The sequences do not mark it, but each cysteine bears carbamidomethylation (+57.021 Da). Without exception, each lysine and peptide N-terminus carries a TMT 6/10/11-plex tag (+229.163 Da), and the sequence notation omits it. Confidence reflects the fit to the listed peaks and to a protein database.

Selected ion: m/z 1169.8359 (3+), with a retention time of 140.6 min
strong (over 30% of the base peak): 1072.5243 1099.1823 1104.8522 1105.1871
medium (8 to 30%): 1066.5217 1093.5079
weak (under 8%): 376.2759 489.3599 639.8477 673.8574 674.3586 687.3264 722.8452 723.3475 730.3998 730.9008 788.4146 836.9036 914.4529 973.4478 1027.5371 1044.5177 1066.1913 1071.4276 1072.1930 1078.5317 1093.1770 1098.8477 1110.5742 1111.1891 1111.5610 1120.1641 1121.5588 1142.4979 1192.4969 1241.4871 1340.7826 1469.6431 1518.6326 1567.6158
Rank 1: NNNDNILTS(+79.97)NS(+79.97)GSDDIS(+79.97)FFENNHIK
P(correct): 25%
Alternatives: NNNDNILTS(+79.97)NSGS(+79.97)DDIS(+79.97)FFENNHIK, 20%; NNNDNILTSNS(+79.97)GS(+79.97)DDIS(+79.97)FFENNHIK, 20%; NNNDNILT(+79.97)S(+79.97)NSGSDDIS(+79.97)FFENNHIK, 5%; none of these, 30%
Same sequence; the site is what is uncertain.
Ion assignments for the first candidate: 376.2759 y1; 489.3599 y2; 673.8574 y9-H3PO4++; 674.3586 y9-H3PO4++ iso1; 687.3264 b4; 722.8452 y9++; 723.3475 y9++ iso1; 730.3998 y10-H3PO4++; 730.9008 y10-H3PO4++ iso1; 836.9036 y11++; 914.4529 b6; 1027.5371 b7; 1110.5742 b8-H2O; 1111.5610 b8-NH3

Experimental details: The sample originates from Plasmodium falciparum 3D7. Digestion: trypsin. Fragment spectra were generated by CID and measured on Orbitrap Eclipse.